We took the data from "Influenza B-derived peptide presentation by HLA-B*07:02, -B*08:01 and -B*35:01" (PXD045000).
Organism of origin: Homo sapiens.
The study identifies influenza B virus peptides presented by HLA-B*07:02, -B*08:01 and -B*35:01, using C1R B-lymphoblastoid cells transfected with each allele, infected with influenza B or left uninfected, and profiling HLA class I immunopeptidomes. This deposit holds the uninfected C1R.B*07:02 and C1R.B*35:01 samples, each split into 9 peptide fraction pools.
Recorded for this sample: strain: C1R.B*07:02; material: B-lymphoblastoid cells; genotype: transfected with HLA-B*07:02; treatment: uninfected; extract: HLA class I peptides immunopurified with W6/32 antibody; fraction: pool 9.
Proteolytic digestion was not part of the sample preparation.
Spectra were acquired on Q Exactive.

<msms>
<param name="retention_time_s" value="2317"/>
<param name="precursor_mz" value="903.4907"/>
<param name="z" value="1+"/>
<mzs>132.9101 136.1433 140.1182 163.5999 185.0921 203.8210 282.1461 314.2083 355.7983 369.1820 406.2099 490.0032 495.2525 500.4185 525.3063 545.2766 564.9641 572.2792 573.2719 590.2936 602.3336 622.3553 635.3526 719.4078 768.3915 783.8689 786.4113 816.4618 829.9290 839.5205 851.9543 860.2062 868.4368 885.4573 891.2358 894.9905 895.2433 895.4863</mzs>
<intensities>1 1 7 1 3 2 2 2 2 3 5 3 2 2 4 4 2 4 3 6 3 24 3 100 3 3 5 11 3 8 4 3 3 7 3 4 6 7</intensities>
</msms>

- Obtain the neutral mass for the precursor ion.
  With 1.00728 as the proton mass, (m/z − 1.00728) × 1 = 902.483 Da.

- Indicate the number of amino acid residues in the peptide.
  The peptide is 9 residues long.

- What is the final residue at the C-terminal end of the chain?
  V, valine.

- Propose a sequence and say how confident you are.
  SPPPPNPVV
Probability: 0.99
Alternatives: none in contention

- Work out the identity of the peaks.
  y7	719.4078
y6	622.3553
y8	816.4618
b6	590.2936
b8	786.4113
internal PPPN	406.2099
b6-H2O	572.2792
y5	525.3063
internal PPPNPV	602.3336
b2	185.0921
b6-NH3	573.2719
b3	282.1461
y3	314.2083

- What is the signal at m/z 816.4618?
  The peak at m/z 816.4618 is assigned to y8, which represents the last 8 residues (PPPPNPVV), charge 1+.

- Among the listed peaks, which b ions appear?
  b2, b3, b6 and b8.

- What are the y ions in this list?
  y3, y5, y6, y7 and y8.